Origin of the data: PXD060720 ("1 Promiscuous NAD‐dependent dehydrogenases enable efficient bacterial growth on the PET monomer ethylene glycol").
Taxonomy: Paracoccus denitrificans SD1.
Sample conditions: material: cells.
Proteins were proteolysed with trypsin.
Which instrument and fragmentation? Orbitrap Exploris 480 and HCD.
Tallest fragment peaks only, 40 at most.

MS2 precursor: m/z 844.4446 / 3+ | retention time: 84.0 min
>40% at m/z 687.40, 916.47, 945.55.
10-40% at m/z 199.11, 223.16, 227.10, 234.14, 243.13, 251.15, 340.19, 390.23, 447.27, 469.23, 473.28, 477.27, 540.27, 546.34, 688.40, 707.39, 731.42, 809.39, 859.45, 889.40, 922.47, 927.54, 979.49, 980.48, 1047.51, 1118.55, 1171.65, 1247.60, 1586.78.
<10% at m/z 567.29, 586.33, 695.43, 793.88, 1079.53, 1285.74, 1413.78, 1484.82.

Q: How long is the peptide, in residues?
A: Its length is 25 residues.

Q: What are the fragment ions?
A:
* 234.14 = y2
* 390.23 = y4
* 477.27 = y5
* 687.40 = y7
* 859.45 = y9
* 916.47 = y10
* 1047.51 = y11
* 1118.55 = y12
* 1247.60 = y13
* 1586.78 = y16
* 793.88 = y16++
* 251.15 = b2
* 447.27 = b4
* 546.34 = b5
* 731.42 = b7
* 945.55 = b9
* 473.28 = b9++
* 1171.65 = b11
* 586.33 = b11++
* 1413.78 = b13
* 707.39 = b13++
* 1484.82 = b14
* 927.54 = b9-H2O
* 223.16 = a2
* 199.11 = internal TP
* 227.10 = internal PE
* 243.13 = internal EI
* 340.19 = internal PEI
* 469.23 = internal PEIE
* 540.27 = internal PEIEA

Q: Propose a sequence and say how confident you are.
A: HLPVVGQITPEIEAMGGDPISGVSK [99%]

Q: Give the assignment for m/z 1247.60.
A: What appears at m/z 1247.60 is y13, namely the last 13 residues (EAMGGDPISGVSK), charge 1+.

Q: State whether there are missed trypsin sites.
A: Count: 0.

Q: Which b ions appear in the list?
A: b2, b4, b5, b7, b9, b11, b13 and b14.